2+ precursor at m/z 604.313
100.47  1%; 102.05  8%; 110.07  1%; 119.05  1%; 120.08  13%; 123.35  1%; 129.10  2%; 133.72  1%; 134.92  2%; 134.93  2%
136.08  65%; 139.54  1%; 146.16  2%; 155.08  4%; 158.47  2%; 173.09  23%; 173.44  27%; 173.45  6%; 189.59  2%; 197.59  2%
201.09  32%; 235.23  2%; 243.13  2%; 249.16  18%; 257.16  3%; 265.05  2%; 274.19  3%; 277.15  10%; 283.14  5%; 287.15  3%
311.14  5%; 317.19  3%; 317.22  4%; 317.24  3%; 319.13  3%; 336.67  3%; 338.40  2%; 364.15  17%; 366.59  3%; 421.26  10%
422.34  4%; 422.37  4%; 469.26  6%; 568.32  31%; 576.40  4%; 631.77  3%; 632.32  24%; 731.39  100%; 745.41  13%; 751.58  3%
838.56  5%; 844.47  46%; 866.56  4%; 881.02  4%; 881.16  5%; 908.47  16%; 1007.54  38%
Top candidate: AEYLYFFRV - 99%
Elemental formula: C61H82N12O14
Monoisotopic mass: 1206.6073 Da
Intensity explained: 70%
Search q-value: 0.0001
Species: Homo sapiens
Neutral mass: 1206.611 Da
Residues the ladder does not order: A1-E2, R8-V9
Assignments:
731.39  y5
136.08  Imm-Y
844.47  y6
1007.54  y7
201.09  b2
568.32  y4
173.09  a2
249.16  internal YL-CO
364.15  b3
120.08  Imm-F
277.15  internal YL
421.26  y3
102.05  Imm-E
283.14  internal YF-CO
311.14  internal YF
257.16  y2-NH3
274.19  y2

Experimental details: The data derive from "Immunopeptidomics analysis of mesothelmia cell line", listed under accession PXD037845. This one is from Homo sapiens. Protease: none. The instrument was Orbitrap Fusion.